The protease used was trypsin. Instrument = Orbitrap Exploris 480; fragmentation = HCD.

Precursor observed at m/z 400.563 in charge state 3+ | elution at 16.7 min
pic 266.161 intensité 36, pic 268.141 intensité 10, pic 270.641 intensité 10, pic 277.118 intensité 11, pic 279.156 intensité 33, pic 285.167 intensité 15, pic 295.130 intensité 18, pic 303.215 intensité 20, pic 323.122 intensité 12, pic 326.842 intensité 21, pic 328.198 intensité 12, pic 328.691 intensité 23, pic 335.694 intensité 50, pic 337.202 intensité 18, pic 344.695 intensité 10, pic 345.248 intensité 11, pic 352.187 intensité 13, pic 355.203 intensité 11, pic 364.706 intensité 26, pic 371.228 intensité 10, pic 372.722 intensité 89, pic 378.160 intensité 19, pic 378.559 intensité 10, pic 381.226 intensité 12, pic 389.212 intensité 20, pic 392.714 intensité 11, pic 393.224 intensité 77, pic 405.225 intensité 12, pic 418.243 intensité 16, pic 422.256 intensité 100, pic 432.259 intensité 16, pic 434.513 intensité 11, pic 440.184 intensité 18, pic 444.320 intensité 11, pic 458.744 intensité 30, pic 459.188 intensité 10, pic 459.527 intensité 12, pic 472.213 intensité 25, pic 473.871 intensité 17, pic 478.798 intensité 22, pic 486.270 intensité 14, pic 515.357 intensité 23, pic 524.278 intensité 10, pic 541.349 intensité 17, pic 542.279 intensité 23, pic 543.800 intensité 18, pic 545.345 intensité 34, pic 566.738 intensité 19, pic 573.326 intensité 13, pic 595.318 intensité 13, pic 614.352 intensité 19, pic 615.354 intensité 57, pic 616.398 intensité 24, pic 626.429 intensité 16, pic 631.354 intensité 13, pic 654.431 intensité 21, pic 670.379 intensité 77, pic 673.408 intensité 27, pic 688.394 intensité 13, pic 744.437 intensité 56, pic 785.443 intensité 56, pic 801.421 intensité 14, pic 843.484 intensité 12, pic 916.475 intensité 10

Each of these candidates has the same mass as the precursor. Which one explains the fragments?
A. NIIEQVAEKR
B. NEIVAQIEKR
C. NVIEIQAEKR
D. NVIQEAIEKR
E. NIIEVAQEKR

Candidate B. b and y ions matched in the spectrum: 2 for A, 9 for B, 5 for C, 3 for D and 3 for E.

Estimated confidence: 0.99
Ion assignments:
* 303.215 = y2
* 328.198 = y5-18^2+
* 328.691 = y5-17^2+
* 337.202 = y5^2+
* 371.228 = IEK internal
* 372.722 = y6^2+
* 422.256 = y7^2+
* 432.259 = y3
* 478.798 = y8^2+
* 545.345 = y4
* 673.408 = y5
* 744.437 = y6
Looks chimeric with: GGKDNITAVVVK (3+), giving y3 345.248, y4 444.320, b5 472.213, y5 515.357